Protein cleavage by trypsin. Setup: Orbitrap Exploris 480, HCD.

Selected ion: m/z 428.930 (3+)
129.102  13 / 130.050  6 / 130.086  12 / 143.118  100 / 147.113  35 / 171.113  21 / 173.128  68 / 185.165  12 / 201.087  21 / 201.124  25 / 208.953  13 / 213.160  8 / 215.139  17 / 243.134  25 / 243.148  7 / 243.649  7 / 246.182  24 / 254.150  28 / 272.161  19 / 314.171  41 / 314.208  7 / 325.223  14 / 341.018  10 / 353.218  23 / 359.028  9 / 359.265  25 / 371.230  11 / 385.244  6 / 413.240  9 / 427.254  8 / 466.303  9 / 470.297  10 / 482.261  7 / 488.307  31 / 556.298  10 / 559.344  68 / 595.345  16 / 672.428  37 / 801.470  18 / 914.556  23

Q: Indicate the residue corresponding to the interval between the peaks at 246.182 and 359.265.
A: The gap comes to 113.083. The residue that fits is leucine or isoleucine (L/I), residue mass 113.084.

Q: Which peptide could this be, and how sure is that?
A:
1. GLTVLELAELVK	firm, 99%

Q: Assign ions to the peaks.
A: 147.113 is y1; 246.182 is y2; 359.265 is y3; 488.307 is y4; 559.344 is y5; 672.428 is y6; 801.470 is y7; 914.556 is y8; 171.113 is b2; 272.161 is b3; 371.230 is b4; 129.102 is y1-H2O; 130.086 is y1-NH3; 470.297 is y4-H2O; 254.150 is b3-H2O; 353.218 is b4-H2O; 466.303 is b5-H2O; 595.345 is b6-H2O; 143.118 is a2; 173.128 is internal TV-CO; 185.165 is internal VL-CO; 201.087 is internal AE; 201.124 is internal TV; 213.160 is internal VL; 215.139 is internal LT; 243.134 is internal LE; 314.171 is internal ELA; 314.208 is internal LTV; 413.240 is internal AELV; 427.254 is internal LELA

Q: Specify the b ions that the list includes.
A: b2, b3 and b4.